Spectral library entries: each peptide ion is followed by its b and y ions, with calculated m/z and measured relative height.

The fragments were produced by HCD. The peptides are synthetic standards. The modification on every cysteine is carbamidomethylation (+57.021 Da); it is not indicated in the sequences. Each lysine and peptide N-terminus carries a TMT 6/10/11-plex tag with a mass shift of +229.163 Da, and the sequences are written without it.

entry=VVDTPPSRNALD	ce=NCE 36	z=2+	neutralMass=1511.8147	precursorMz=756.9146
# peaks
329.239;48 = b1
428.307;20 = b2
541.314;9 = b8^2+
543.334;100 = b3
598.335;10 = b9^2+
633.854;27 = b10^2+
644.382;38 = b4
690.396;30 = b11^2+
772.395;5 = y7
869.448;32 = y8
970.495;73 = y9
1085.522;12 = y10
1184.591;19 = y11
END

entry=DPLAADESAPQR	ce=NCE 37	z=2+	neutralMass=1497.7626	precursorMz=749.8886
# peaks
175.119;18 = y1
345.197;100 = b1
400.230;12 = y3
442.250;6 = b2
471.267;6 = y4
555.334;12 = b3
558.299;19 = y5
577.794;1 = y11^2+
626.371;14 = b4
687.342;37 = y6
697.408;8 = b5
802.369;5 = y7
812.435;21 = b6
873.406;8 = y8
941.478;7 = b7
944.443;11 = y9
1028.510;8 = b8
1057.527;4 = y10
1099.547;7 = b9
1154.580;57 = y11
1324.658;1 = b11
END

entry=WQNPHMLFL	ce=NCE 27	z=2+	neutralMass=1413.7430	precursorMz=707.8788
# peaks
279.170;4 = y2
392.254;1 = y3
446.735;52 = b5^2+
512.255;73 = b6^2+
523.295;2 = y4
544.308;2 = b2
568.797;100 = b7^2+
642.331;54 = b8^2+
658.351;11 = b3
660.354;1 = y5
755.404;1 = b4
757.407;5 = y6
892.463;7 = b5
1023.503;2 = b6
END

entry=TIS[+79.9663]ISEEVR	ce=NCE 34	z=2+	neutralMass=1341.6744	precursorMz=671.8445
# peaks
175.119;50 = y1
274.187;100 = y2
331.218;29 = b1
403.230;20 = y3
444.302;13 = b2
532.273;6 = y4
619.305;16 = y5
732.389;16 = y6
END

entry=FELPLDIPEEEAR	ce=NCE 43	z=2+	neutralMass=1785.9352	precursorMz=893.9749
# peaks
175.119;29 = y1
246.156;38 = y2
375.199;14 = y3
377.239;39 = b1
504.241;15 = y4
506.281;100 = b2
619.365;35 = b3
633.284;2 = y5
716.418;3 = b4
730.337;20 = y6
829.502;3 = b5
843.421;59 = y7
944.529;28 = b6
958.448;4 = y8
1057.613;3 = b7
1071.532;2 = y9
1168.584;12 = y10
1281.668;4 = y11
1410.711;2 = y12
END

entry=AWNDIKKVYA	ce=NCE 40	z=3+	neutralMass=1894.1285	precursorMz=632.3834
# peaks
253.118;5 = y2
301.207;70 = b1
487.287;22 = b2
533.855;5 = y5^2+
590.397;70 = y6^2+
593.853;16 = b6^2+
601.330;15 = b3
647.910;7 = y7^2+
704.932;11 = y8^2+
709.445;18 = y4
716.357;100 = b4
797.971;23 = y9^2+
829.441;14 = b5
1066.703;5 = y5
1186.698;2 = b6
1408.856;3 = y8
END

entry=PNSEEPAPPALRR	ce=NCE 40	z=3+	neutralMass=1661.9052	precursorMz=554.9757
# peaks
175.119;50 = y1
258.174;1 = y4^2+
306.701;28 = y5^2+
331.220;2 = y2
355.227;67 = y6^2+
390.746;4 = y7^2+
439.272;22 = y8^2+
441.266;15 = b2
444.304;3 = y3
503.793;3 = y9^2+
515.341;5 = y4
528.298;23 = b3
611.831;1 = y11^2+
612.394;34 = y5
657.341;60 = b4
709.447;30 = y6
744.904;4 = b12^2+
780.484;5 = y7
786.383;100 = b5
877.537;8 = y8
883.436;16 = b6
954.473;22 = b7
1006.579;1 = y9
END

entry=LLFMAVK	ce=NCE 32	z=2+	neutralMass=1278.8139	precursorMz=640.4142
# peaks
343.254;100 = b1
376.276;64 = y1
456.338;83 = b2
475.344;33 = y2
546.381;51 = y3
603.407;58 = b3
677.422;63 = y4
734.447;41 = b4
805.484;40 = b5
824.490;83 = y5
904.553;33 = b6
937.574;88 = y6
END

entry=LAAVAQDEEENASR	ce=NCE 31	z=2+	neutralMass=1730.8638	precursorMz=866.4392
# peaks
175.119;28 = y1
262.151;7 = y2
333.188;9 = y3
343.254;100 = b1
414.291;71 = b2
447.231;39 = y4
485.328;97 = b3
576.274;32 = y5
584.397;95 = b4
655.434;44 = b5
705.316;23 = y6
783.493;27 = b6
834.359;97 = y7
898.520;75 = b7
949.386;23 = y8
1027.562;25 = b8
1077.444;28 = y9
1148.481;91 = y10
1156.605;23 = b9
1247.550;51 = y11
1285.647;24 = b10
1318.587;62 = y12
1389.624;94 = y13
1399.690;11 = b11
1470.727;6 = b12
1557.759;9 = b13
END

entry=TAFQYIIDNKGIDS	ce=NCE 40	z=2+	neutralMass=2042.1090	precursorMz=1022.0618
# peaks
331.218;90 = b1
402.255;100 = b2
549.323;67 = b3
677.382;97 = b4
748.440;13 = y5
826.974;4 = b10^2+
840.445;60 = b5
855.485;5 = b11^2+
862.483;31 = y6
912.027;1 = b12^2+
953.529;27 = b6
969.540;5 = b13^2+
977.510;11 = y7
1066.613;9 = b7
1090.594;9 = y8
1181.640;14 = b8
1203.678;5 = y9
1295.683;3 = b9
1366.742;2 = y10
END

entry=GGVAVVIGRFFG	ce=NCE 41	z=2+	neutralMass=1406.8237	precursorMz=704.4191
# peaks
223.108;9 = y2
287.192;7 = b1
344.213;16 = b2
443.282;25 = b3
514.319;67 = b4
519.835;14 = b9^2+
526.277;4 = y4
583.299;10 = y5
613.387;100 = b5
696.383;9 = y6
712.456;78 = b6
795.451;12 = y7
825.540;13 = b7
882.561;11 = b8
894.520;12 = y8
965.557;19 = y9
1064.625;3 = y10
1121.647;10 = y11
END

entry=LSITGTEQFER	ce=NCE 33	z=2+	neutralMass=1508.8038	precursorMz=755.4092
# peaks
175.119;99 = y1
304.162;7 = y2
343.254;93 = b1
430.286;63 = b2
451.230;11 = y3
543.370;46 = b3
579.289;49 = y4
644.418;35 = b4
701.440;21 = b5
708.331;6 = y5
802.487;33 = b6
809.379;8 = y6
866.400;28 = y7
931.530;51 = b7
967.448;52 = y8
1059.588;39 = b8
1080.532;26 = y9
1167.564;100 = y10
1206.657;14 = b9
1335.699;31 = b10
END